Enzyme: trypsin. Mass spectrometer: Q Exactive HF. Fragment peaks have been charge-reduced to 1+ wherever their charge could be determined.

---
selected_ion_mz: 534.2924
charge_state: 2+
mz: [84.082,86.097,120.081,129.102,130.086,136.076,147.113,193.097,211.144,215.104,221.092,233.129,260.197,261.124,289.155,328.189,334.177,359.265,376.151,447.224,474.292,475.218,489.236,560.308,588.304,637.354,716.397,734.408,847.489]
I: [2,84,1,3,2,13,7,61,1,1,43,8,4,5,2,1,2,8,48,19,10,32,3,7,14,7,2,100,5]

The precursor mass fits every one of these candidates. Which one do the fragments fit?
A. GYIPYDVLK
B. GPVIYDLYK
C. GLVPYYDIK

Candidate A. Matched fragment ions of the b and y series: 9 for A, 1 for B and 2 for C.

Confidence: 99%
Assigned peaks: 147.113: y1+; 260.197: y2+; 359.265: y3+; 474.292: y4+; 637.354: y5+; 734.408: y6+; 847.489: y7+; 221.092: b2+; 334.177: b3+; 129.102: y1-H2O+; 130.086: y1-NH3+; 716.397: y6-H2O+; 193.097: a2+; 211.144: int. IP; 215.104: int. DV; 233.129: int. PY-CO; 261.124: int. PY; 328.189: int. DVL; 376.151: int. PYD; 475.218: int. PYDV; 489.236: int. IPYD; 588.304: int. PYDVL; 84.082: imm K-NH3; 86.097: imm L/I; 136.076: imm Y